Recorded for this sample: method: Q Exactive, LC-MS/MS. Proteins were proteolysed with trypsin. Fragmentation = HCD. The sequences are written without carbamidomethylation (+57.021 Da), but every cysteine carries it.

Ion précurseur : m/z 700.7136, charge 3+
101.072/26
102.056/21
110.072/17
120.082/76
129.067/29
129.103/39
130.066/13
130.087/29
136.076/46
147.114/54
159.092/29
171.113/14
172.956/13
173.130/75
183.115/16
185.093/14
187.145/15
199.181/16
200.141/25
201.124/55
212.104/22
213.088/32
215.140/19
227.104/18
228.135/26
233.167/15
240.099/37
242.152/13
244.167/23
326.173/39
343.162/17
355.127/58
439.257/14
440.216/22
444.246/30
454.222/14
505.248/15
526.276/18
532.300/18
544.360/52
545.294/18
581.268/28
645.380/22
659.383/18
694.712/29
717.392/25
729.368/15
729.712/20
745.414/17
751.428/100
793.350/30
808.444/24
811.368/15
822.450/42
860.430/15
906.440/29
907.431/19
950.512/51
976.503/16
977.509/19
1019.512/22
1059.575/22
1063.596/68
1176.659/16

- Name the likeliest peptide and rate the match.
  QQDLNPDLILQYDIRQK - 0.99

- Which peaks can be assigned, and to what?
  a1 101.07
y1-H2O 129.10
y1-NH3 130.09
imm Y 136.08
y1 147.11
int(PD-CO) 185.09
int(LN-CO) 200.14
int(NP) 212.10
int(PD) 213.09
int(LN) 228.14
b2-NH3 240.10
int(LQ) 242.15
int(PDL) 326.17
int(DLN) 343.16
b3-NH3 355.13
int(PDLI) 439.26
int(DLNP) 440.22
y8^2 532.30
y4 544.36
b5-H2O 581.27
y10^2 645.38
y5 659.38
precursor-H2O^3 694.71
y12^2 751.43
b7-H2O 793.35
y13^2 808.44
b7 811.37
y6 822.45
b8-H2O 906.44
b8-NH3 907.43
y7 950.51
b16^2 977.51
b9-H2O 1019.51
y8 1063.60

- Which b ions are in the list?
  b7 and b16.

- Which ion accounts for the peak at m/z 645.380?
  m/z 645.380 is due to y10^2, that is, the last 10 residues (LILQYDIRQK), charge 2+.